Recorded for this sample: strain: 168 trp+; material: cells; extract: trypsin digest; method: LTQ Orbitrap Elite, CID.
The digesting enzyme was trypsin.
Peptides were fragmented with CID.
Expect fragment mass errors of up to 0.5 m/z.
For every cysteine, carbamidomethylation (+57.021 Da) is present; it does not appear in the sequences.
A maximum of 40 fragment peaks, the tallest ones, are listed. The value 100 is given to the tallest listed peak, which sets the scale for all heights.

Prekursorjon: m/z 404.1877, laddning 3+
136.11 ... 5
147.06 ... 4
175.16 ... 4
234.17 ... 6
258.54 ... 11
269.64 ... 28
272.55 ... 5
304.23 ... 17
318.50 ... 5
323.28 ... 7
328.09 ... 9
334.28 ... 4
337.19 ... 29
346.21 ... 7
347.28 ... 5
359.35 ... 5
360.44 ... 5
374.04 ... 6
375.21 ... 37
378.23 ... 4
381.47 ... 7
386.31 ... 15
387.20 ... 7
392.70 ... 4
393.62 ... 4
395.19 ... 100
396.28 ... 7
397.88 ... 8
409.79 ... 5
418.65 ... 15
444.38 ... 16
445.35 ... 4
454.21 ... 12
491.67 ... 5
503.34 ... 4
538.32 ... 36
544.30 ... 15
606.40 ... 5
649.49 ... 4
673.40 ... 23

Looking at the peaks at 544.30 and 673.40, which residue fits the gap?
The peaks are 129.10 apart, matching glutamate (E) with residue mass 129.04.

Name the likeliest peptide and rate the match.
THSFAEYAER - 0.99

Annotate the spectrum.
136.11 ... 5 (imm Y)
147.06 ... 4 (unknown)
175.16 ... 4 (y1)
234.17 ... 6 (unknown)
258.54 ... 11 (unknown)
269.64 ... 28 (y4^2+)
272.55 ... 5 (unknown)
304.23 ... 17 (y2)
318.50 ... 5 (unknown)
323.28 ... 7 (unknown)
328.09 ... 9 (unknown)
334.28 ... 4 (y5^2+)
337.19 ... 29 (b6^2+)
346.21 ... 7 (unknown)
347.28 ... 5 (unknown)
359.35 ... 5 (unknown)
360.44 ... 5 (unknown)
374.04 ... 6 (unknown)
375.21 ... 37 (y3)
378.23 ... 4 (unknown)
381.47 ... 7 (unknown)
386.31 ... 15 (unknown)
387.20 ... 7 (unknown)
392.70 ... 4 (unknown)
393.62 ... 4 (unknown)
395.19 ... 100 (unknown)
396.28 ... 7 (unknown)
397.88 ... 8 (unknown)
409.79 ... 5 (unknown)
418.65 ... 15 (b7^2+)
444.38 ... 16 (unknown)
445.35 ... 4 (unknown)
454.21 ... 12 (b8^2+)
491.67 ... 5 (unknown)
503.34 ... 4 (unknown)
538.32 ... 36 (y4)
544.30 ... 15 (b5)
606.40 ... 5 (unknown)
649.49 ... 4 (unknown)
673.40 ... 23 (b6)

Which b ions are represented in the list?
b5, b6, b7 and b8.

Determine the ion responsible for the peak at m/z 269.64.
m/z 269.64 is due to y4^2+, that is, the last 4 residues (YAER), charge 2+.